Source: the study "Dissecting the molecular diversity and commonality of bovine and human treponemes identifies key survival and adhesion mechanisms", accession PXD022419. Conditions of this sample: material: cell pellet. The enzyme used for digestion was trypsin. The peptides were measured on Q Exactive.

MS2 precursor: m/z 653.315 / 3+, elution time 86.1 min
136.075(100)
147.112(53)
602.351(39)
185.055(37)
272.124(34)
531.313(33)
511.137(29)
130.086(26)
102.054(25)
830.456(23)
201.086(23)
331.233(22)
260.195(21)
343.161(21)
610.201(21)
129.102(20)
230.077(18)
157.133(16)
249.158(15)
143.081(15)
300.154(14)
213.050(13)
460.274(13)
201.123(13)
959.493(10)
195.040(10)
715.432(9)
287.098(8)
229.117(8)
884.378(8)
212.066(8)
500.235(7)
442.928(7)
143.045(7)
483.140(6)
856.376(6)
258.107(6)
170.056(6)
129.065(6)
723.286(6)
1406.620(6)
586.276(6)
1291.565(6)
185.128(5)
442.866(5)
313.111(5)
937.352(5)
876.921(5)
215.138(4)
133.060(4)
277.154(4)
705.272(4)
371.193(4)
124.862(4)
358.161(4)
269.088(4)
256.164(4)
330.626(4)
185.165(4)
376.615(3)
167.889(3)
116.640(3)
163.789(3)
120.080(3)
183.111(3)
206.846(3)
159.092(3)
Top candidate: DNGAEVLYLEDLAAEAIK, carrying an aluminium ion in place of three protons (+23.958 Da) at an undetermined site (0.90)
Assigned peaks: imm E 102.054, int(GA) 129.065, y1-H2O 129.102, y1-NH3 130.086, imm Y 136.075, int(AA) 143.081, y1 147.112, int(LA-CO) 157.133, int(LA) 185.128, int(AE) 201.086, int(DL-CO) 201.123, b2-H2O 212.066, b2-NH3 213.050, int(DL) 229.117, b2 230.077, int(LY-CO) 249.158, int(LAA) 256.164, y2 260.195, b3-H2O 269.088, int(AAE) 272.124, int(LY) 277.154, b3 287.098, int(DLA) 300.154, y3 331.233, int(AAEA) 343.161, int(LED) 358.161, int(DLAA) 371.193, y4 460.274, a5 483.140, b5 511.137, y5 531.313, y6 602.351, b6 610.201, b7-H2O 705.272, y7 715.432, b7 723.286, y8 830.456, y9 959.493